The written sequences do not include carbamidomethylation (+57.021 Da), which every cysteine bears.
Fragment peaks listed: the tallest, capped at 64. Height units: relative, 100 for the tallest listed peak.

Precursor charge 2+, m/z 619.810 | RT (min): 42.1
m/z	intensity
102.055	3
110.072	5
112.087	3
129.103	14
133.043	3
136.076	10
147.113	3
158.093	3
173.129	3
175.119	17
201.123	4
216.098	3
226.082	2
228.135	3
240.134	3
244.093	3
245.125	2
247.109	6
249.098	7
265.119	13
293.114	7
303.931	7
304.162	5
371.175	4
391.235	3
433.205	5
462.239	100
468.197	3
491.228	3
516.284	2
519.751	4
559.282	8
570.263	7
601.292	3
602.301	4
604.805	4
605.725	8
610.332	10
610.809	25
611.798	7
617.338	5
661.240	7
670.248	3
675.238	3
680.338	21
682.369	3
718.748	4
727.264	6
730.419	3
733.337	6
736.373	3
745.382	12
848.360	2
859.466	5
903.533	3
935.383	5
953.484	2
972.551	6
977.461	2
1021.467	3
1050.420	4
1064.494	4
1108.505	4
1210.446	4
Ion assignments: 175.12 -> y(1) +R | 680.34 -> y(6) | 462.24 -> y(8)++ +SR | 519.75 -> y(9)++ +D | 201.12 -> b(2) +LS | 559.28 -> b(5) +DSR | 977.46 -> b(9) | 1064.49 -> b(10) +S | 158.09 -> y(1)-NH3 | 245.13 -> y(2)-NH3 | 1021.47 -> y(9)-NH3 | 1108.51 -> y(10)-NH3 | 173.13 -> a(2) | 610.81 -> p-H2O++ | 112.09 -> imm(R-NH3) | 136.08 -> imm(Y)
Sequences that fit:
#1 LSDSRPASYSR (99%)
Formula: C51H83N17O19
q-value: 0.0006
From protein: Coronin-1B (Coro1b, Q9WUM3)
Protein positions: 412-422
Organism: Mus musculus
Termini: one end was not made by the enzyme

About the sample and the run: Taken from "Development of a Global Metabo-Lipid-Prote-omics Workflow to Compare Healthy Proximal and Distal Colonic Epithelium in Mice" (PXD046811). The sample analysed here came from Mus musculus. The sample: genotype: wild type; health: healthy. The proteins underwent trypsin digestion. How were the spectra acquired? On Q Exactive HF-X, using HCD.